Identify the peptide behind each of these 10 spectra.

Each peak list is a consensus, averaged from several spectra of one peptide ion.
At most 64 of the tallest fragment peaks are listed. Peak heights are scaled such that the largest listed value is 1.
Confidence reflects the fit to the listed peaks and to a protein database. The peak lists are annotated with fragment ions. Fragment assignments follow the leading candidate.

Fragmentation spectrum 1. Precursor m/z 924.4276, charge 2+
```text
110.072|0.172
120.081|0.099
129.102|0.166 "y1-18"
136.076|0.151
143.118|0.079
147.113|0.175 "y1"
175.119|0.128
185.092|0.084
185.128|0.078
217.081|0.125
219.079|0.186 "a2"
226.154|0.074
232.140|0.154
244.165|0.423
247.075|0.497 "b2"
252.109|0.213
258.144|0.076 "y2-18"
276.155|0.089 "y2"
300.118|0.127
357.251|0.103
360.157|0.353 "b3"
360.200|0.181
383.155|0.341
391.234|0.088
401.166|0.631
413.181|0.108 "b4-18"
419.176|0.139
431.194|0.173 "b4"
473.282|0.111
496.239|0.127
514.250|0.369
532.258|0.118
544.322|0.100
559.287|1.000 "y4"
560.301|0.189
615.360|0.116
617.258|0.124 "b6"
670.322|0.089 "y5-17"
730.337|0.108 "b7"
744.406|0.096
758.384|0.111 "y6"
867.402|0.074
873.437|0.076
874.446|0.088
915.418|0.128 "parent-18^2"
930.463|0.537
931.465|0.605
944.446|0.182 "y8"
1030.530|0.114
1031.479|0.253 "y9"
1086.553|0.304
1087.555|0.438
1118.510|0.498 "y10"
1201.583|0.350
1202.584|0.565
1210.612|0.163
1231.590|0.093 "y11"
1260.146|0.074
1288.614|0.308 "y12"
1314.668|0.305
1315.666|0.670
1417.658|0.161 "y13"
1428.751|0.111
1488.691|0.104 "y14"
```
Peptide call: DMLAEGLSSGEAQPWEK (prob. 0.99)

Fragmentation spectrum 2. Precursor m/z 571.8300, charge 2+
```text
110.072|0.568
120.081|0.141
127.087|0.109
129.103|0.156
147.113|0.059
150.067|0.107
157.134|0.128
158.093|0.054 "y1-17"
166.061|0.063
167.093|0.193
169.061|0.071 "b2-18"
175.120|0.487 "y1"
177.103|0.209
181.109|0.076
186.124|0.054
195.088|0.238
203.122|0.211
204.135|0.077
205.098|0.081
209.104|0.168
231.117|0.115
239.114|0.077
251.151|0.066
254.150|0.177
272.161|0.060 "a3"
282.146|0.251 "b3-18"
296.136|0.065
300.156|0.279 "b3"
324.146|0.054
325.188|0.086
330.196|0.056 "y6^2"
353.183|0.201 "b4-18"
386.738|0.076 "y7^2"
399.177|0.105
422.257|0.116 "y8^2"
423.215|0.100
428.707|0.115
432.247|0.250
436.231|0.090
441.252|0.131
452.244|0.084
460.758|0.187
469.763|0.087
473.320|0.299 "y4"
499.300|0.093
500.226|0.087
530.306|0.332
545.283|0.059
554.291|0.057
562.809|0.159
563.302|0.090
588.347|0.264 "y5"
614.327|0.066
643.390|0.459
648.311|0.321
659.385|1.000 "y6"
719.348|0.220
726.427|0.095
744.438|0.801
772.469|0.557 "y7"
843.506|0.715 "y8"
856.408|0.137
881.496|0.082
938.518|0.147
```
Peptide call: EGIAIADAVKR (prob. 0.99)

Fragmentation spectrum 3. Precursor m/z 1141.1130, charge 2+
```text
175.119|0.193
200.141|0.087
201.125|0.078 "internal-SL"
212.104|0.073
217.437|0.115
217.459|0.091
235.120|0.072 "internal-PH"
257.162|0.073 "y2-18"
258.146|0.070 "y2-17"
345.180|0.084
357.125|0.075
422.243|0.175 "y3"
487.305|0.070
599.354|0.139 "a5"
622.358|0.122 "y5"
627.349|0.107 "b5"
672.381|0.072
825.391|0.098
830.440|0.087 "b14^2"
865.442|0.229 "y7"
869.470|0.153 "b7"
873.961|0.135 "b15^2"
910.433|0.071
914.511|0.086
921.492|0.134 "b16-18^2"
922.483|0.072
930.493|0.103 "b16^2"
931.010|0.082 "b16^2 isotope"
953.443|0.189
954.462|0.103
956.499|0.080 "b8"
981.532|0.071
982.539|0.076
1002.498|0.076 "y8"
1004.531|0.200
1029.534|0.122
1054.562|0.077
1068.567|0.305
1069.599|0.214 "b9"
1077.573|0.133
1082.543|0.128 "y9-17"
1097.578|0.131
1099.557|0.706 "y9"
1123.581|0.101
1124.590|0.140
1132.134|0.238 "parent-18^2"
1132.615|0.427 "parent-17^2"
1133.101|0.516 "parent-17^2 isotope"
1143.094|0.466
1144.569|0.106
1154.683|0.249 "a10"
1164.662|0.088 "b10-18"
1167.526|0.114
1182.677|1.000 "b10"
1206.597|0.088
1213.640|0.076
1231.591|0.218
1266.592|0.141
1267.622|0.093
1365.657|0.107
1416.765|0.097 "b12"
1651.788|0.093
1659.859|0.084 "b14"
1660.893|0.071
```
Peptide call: EILRDIESLLPHNESLFQK (prob. 0.99)

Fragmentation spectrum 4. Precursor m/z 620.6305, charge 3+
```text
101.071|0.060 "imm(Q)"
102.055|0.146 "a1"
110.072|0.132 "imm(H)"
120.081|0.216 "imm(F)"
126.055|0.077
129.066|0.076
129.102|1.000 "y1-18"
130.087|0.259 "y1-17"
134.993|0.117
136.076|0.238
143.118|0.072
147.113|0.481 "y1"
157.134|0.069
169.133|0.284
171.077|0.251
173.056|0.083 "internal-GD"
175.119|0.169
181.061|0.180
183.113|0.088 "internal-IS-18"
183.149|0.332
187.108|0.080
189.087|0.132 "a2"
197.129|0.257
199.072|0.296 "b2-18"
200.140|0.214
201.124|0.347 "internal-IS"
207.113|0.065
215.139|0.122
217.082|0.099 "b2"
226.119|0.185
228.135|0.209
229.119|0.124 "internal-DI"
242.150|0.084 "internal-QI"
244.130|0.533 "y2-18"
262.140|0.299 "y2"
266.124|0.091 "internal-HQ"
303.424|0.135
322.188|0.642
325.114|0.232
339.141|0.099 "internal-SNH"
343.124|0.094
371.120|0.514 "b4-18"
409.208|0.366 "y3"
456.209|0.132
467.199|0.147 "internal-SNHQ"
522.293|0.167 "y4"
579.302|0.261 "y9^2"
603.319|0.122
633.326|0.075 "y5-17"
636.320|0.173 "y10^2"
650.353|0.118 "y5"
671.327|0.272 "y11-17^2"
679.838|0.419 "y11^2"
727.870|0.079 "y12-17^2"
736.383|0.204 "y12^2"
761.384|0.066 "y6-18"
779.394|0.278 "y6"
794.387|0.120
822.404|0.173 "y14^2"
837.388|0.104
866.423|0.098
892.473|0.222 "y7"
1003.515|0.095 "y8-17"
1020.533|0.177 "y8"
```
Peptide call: ESGDISNHQIEQIFDK (prob. 0.99)

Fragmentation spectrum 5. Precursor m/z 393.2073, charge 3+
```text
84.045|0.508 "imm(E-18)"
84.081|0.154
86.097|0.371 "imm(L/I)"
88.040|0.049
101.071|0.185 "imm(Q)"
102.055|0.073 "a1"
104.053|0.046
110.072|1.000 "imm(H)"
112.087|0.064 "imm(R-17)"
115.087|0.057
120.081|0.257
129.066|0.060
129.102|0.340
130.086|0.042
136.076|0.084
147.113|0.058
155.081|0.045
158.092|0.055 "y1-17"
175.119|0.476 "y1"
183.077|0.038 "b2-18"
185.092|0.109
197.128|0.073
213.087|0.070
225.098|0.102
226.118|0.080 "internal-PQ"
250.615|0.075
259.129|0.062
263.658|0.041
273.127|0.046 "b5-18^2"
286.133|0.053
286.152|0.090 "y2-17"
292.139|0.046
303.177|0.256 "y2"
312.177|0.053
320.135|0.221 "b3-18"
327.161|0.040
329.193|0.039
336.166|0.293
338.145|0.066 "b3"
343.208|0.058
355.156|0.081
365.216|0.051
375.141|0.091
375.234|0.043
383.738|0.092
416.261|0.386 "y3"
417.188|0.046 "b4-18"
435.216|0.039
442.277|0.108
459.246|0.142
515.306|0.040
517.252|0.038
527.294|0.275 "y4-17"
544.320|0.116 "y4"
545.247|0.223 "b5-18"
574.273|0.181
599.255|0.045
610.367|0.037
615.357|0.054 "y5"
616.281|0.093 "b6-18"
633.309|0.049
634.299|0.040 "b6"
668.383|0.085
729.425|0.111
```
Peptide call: EAHPQAQLQR (prob. 0.99)

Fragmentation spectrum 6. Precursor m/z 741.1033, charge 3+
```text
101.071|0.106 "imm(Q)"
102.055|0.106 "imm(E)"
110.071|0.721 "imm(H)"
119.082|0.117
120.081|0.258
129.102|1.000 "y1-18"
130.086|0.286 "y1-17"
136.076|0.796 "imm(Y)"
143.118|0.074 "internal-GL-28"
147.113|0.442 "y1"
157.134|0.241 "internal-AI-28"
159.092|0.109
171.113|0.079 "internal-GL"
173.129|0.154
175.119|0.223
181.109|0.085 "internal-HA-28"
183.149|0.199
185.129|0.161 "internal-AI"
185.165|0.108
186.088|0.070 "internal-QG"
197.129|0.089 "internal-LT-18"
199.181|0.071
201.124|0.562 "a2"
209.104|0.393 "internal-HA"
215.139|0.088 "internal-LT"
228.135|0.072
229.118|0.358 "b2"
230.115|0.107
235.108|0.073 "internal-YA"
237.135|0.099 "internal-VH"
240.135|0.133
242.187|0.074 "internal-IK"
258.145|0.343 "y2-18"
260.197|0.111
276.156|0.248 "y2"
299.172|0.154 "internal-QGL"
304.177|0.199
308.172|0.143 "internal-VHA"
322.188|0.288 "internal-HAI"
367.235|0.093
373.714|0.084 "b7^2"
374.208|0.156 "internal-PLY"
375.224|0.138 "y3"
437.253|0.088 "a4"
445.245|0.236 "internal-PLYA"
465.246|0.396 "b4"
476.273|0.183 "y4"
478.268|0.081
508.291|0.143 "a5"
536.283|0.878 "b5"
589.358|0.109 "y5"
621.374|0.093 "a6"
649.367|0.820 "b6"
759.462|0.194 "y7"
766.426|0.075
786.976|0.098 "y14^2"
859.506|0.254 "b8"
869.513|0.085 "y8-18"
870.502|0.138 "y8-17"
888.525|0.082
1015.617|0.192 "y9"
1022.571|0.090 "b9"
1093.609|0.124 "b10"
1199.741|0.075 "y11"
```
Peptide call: DLVHAIPLYAIKQGLLTVEK (prob. 0.99)

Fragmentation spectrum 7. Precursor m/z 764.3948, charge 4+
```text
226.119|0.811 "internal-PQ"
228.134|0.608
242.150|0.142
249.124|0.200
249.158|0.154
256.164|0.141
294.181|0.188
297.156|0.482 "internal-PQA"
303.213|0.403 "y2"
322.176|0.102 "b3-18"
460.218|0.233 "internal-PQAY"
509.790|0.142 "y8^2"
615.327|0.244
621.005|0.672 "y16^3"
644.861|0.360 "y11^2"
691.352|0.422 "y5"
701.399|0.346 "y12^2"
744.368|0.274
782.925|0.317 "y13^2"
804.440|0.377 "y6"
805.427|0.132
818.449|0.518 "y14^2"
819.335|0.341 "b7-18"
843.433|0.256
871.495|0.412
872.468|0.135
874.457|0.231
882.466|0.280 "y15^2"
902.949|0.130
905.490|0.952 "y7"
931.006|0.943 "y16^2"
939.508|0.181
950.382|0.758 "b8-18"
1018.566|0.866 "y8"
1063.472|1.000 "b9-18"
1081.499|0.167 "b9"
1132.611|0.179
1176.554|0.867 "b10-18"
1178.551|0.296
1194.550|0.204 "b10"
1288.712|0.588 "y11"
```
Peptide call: EPIAEC(cam)HMLLPQAYLGNVITLC(cam)VEKR (prob. 0.90)

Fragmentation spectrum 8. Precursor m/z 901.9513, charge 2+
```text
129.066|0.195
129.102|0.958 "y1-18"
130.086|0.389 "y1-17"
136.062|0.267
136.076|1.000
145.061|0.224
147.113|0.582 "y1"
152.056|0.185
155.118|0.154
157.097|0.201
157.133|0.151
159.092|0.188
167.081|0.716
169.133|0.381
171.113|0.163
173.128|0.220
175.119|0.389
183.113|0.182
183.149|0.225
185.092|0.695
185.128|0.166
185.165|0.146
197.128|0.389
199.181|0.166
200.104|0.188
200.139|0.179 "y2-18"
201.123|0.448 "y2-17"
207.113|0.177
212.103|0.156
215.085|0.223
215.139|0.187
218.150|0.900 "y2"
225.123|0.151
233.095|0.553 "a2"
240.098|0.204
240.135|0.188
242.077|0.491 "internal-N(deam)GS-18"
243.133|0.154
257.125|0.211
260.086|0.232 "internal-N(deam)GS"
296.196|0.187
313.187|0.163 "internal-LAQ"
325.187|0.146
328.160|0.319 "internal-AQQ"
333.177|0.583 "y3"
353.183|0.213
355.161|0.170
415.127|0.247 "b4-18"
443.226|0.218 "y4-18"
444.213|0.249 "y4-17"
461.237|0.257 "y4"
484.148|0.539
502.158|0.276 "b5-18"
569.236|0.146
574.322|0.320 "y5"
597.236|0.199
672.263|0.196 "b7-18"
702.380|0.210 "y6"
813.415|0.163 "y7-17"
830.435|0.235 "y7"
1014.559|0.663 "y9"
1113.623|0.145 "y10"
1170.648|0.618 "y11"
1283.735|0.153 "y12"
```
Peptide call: EMN(deam)GSLGVLAQQLQN(deam)AK (prob. 0.99)

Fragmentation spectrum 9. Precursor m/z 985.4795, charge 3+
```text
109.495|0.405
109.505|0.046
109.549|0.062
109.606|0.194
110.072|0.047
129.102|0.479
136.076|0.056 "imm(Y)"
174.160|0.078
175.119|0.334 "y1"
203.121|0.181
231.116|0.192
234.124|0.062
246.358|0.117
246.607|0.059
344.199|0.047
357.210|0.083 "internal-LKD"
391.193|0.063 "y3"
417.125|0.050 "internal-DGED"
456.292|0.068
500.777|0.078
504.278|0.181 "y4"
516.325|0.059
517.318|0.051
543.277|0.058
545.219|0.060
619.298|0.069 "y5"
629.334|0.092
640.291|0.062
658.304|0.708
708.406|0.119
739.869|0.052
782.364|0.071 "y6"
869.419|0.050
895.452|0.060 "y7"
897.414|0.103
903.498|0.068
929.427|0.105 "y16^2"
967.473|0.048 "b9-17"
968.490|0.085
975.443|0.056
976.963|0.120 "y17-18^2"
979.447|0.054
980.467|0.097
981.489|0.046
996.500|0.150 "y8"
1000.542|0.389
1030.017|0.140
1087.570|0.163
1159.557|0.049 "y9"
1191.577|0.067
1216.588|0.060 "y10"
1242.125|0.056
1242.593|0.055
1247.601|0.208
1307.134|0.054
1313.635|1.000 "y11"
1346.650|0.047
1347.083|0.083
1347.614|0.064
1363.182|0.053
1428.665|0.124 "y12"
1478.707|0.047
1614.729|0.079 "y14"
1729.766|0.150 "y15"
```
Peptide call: E(pyro)GIPAVC(cam)FKLKDGEDPGYTLYDLSER (prob. 0.99)

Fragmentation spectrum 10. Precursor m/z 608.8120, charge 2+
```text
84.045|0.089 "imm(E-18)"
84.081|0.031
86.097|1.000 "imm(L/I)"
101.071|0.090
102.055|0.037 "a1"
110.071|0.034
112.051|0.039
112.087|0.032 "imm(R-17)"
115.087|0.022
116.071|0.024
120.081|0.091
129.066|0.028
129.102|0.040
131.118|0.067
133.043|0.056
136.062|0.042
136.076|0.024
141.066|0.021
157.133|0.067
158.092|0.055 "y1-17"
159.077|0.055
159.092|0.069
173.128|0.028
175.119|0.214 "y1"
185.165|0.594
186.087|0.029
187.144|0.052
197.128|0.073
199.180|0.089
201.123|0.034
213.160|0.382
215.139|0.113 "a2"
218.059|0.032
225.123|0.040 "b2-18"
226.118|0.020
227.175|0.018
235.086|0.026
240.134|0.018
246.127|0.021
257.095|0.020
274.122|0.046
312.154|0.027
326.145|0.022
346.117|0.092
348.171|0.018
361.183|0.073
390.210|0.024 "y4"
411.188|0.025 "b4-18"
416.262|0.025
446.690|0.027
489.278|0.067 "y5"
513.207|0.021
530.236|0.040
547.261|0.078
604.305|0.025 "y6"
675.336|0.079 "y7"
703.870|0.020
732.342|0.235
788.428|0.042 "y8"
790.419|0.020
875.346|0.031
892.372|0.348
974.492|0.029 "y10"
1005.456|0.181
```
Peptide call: ELN(deam)AIADVSAGR (prob. 0.99)

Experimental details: organism=Escherichia coli. Fragmentation mode: HCD.